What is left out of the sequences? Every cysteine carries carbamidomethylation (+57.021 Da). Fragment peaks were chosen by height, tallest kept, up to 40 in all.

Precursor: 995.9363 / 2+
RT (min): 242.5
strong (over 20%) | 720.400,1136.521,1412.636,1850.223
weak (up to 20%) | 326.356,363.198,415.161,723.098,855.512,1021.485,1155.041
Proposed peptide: EGYTQFEDGEDPLFTSR
Certainty: good
Also possible: -
Molecular formula: C87H123N21O33
Calculated mass: 1989.8592 Da
Precursor mass error: -0.6 ppm
Share of listed intensity explained: 66%
Bonds covered: 5 of 16
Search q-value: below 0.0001
From protein: JmjC domain-containing protein (TRIADDRAFT_64017, B3RZL6)
Precursor neutral mass: 1989.858 Da
Identified fragments:
* 363.198 = y3
* 720.400 = y6
* 1021.485 = y9
* 1136.521 = y10
* 1412.636 = y12

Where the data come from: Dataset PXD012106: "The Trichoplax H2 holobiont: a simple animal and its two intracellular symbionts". Organism(s): Trichoplax sp. H2. Metaproteomics of whole Trichoplax H2 animals hosting two intracellular bacterial symbionts. Pooled samples of 10 or 30 individuals were analysed to characterise symbiont physiology. No experimental contrast between conditions is designed. Experimental condition: material: whole animals. The protein sample was treated with trypsin for digestion. The spectra come from Q Exactive, and fragmentation was by HCD.